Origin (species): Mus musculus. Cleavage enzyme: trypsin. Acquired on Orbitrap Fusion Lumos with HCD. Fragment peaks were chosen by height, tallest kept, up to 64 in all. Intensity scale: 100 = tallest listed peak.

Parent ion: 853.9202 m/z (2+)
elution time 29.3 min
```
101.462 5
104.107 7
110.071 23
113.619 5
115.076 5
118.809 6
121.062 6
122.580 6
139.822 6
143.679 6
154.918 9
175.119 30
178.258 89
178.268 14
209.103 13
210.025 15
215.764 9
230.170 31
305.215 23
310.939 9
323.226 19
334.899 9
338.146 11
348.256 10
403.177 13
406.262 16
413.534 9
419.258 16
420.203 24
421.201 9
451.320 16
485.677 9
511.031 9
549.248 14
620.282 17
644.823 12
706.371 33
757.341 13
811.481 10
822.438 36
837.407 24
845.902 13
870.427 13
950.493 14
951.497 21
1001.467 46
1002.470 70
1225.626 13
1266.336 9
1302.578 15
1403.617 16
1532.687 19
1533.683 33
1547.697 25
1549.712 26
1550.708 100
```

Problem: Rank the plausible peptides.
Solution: [+304.2071]-TANDMIHAENMR [99%]

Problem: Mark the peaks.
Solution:
110.071  imm(H)
175.119  y(1)
305.215  cleaved tag
338.146  internal HAE
403.177  y(3)-17
406.262  b(1)
420.203  y(3)
549.248  y(4)
620.282  y(5)
706.371  b(4)
757.341  y(6)
837.407  b(5)
870.427  y(7)
950.493  b(6)
1001.467  y(8)

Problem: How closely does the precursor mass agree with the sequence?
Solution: The m/z should be 853.9173 in theory, so the error is +3.4 ppm.